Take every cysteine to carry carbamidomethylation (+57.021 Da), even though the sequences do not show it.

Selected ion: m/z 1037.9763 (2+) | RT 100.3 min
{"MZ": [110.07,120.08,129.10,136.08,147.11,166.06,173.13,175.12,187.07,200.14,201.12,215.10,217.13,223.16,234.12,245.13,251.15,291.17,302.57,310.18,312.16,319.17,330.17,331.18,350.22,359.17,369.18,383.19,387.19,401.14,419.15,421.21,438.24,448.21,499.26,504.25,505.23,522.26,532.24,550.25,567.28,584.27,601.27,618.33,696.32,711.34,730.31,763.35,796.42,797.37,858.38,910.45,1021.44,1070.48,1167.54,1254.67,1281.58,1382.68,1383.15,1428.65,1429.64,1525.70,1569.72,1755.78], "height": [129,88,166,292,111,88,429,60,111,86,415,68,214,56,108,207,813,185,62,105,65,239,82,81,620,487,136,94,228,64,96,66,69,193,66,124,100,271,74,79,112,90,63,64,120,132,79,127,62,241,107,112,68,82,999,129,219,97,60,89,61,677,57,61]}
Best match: SLEGYPFNPCLTEEQYK
Est. probability: 99%
Modified residues: only the fixed ones | Theoretical neutral mass: 2073.9354 Da | Error: +1.3 ppm | Matched intensity: 61%
Assigned peaks:
ion	m/z
F immonium	120.08
y1-H2O	129.10
Y immonium	136.08
y1	147.11
a2	173.13
EG internal	187.07
b2	201.12
PF-CO internal	217.13
PF internal	245.13
y2	310.18
b3-H2O	312.16
b3	330.17
PFN internal	359.17
b4-H2O	369.18
b4	387.19
y3-NH3	421.21
y3	438.24
a5	522.26
b5-H2O	532.24
b5	550.25
y4	567.28
y9++	584.27
PCLTE internal	601.27
y5	696.32
PCLTEE internal	730.31
y12++	763.35
y6	797.37
y7	910.45
y8	1070.48
y9	1167.54
y10	1281.58
y11	1428.65
y12	1525.70

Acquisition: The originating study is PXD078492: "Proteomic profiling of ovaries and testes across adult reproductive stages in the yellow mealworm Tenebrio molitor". This sample is of Tenebrio molitor origin. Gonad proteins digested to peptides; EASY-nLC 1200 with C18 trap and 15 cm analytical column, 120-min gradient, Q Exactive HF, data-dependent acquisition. Sample conditions: material: ovary; time: 1 days post-eclosion. Protease: trypsin. Note that the data were acquired on Q Exactive HF with HCD fragmentation.